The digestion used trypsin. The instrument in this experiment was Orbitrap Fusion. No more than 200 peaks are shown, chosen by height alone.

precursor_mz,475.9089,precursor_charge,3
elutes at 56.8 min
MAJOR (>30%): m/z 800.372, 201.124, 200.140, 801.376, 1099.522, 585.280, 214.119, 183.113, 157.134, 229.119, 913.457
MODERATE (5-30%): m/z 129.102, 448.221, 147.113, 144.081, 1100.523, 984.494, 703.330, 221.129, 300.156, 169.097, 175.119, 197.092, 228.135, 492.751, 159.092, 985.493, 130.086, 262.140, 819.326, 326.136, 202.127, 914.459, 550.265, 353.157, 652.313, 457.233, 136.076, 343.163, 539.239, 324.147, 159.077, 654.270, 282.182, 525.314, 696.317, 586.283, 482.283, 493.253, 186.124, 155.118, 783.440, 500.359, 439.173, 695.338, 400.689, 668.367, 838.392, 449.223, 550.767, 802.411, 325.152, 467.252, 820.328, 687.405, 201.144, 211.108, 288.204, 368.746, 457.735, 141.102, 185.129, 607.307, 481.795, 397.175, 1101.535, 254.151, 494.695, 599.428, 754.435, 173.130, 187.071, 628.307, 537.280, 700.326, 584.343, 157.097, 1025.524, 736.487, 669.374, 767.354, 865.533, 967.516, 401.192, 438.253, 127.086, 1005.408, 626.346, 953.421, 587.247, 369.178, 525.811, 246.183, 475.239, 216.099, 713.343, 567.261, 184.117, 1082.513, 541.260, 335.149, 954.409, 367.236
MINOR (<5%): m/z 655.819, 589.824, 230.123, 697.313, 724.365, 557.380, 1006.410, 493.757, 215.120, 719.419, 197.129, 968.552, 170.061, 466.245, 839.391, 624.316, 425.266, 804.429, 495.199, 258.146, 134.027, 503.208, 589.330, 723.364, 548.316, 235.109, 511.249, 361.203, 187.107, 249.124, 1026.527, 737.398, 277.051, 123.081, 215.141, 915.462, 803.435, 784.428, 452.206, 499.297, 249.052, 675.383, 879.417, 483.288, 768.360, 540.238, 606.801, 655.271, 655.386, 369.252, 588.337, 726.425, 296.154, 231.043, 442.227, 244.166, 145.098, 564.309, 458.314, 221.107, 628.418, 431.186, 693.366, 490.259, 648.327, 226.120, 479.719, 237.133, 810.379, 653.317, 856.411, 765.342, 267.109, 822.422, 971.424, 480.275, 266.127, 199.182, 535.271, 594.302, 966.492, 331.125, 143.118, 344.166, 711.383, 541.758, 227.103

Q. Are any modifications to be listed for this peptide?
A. No modification to report.

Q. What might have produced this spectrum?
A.
1) VNLDALSQHWDK, probability 0.99

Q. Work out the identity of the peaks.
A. 147.113 [y1]; 262.140 [y2]; 448.221 [y3]; 585.280 [y4]; 713.343 [y5]; 800.372 [y6]; 400.689 [y6^2+]; 913.457 [y7]; 457.233 [y7^2+]; 984.494 [y8]; 492.751 [y8^2+]; 1099.522 [y9]; 550.265 [y9^2+]; 606.801 [y10^2+]; 214.119 [b2]; 442.227 [b4]; 129.102 [y1-18]; 130.086 [y1-17]; 216.099 [y3-17^2+]; 696.317 [y5-17]; 966.492 [y8-18]; 541.260 [y9-18^2+]; 197.092 [b2-17]; 186.124 [a2]; 300.156 [int(LDA)]; 335.149 [int(SQH-18)]; 343.163 [int(NLD)]; 353.157 [int(SQH)]; 439.173 [int(HWD)]; 452.206 [int(QHW)]; 466.245 [int(LSQH)]; 539.239 [int(SQHW)]; 159.092 [Imm-W]; 215.120 [b2 isotope]; 344.166 [int(NLD) isotope]; 401.192 [y6^2+ isotope]; 449.223 [y3 isotope]; 457.735 [y7^2+ isotope]; 493.253 [y8^2+ isotope]; 493.757 [y8^2+ 2nd isotope]; 540.238 [int(SQHW) isotope]; 541.758 [y9-18^2+ isotope]; 550.767 [y9^2+ isotope]; 586.283 [y4 isotope]; 801.376 [y6 isotope]; 914.459 [y7 isotope]; 915.462 [y7 2nd isotope]; 985.493 [y8 isotope]; 1100.523 [y9 isotope]; 1101.535 [y9 2nd isotope]

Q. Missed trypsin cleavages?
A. No site was missed.

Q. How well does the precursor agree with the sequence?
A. Referenced to the computed m/z of 475.9089, the error is 0.0 ppm.

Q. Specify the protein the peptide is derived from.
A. sn-1-specific diacylglycerol lipase ABHD11 (A0A8D0ZIS6), residues 230 to 241; the same sequence is also encoded elsewhere (other genes: 3).

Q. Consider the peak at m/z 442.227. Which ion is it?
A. The ion b4 gives the peak at m/z 442.227; it corresponds to the first 4 residues (VNLD), charge 1+.